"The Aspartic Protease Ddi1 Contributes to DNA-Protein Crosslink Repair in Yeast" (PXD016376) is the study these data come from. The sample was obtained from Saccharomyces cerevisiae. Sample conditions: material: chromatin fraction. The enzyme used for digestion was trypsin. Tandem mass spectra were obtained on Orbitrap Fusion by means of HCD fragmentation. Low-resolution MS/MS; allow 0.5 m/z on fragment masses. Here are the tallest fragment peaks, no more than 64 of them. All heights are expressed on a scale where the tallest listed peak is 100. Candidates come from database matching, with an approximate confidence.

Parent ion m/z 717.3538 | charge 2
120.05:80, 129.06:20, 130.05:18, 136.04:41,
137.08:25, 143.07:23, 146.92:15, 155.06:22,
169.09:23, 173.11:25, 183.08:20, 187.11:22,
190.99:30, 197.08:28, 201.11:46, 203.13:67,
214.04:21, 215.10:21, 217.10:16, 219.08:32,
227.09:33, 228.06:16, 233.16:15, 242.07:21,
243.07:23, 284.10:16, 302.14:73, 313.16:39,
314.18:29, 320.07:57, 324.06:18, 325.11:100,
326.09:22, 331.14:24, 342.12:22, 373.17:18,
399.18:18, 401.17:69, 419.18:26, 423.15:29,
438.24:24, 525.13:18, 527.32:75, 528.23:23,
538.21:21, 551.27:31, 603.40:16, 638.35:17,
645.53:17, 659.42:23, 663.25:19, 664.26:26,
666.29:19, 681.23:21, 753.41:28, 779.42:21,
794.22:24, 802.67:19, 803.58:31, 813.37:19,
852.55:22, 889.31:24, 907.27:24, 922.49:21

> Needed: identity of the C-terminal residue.
Alanine (A)

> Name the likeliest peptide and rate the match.
SMTVFDPEPVQLA (prob. 0.99)

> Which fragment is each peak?
120.05	Imm-F
190.99	a2
201.11	b2-H2O
203.13	y2
219.08	b2
302.14	b3-H2O
313.16	y3-H2O
320.07	b3
331.14	y3
401.17	b4-H2O
419.18	b4
527.32	y5
528.23	y5 iso1
538.21	a5
638.35	y6-H2O
663.25	b6-H2O
681.23	b6
753.41	y7
889.31	b8-H2O

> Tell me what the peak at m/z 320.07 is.
m/z 320.07 corresponds to b3, i.e. the first 3 residues (SMT), charge 1+.

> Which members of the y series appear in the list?
y2, y3, y5 and y7.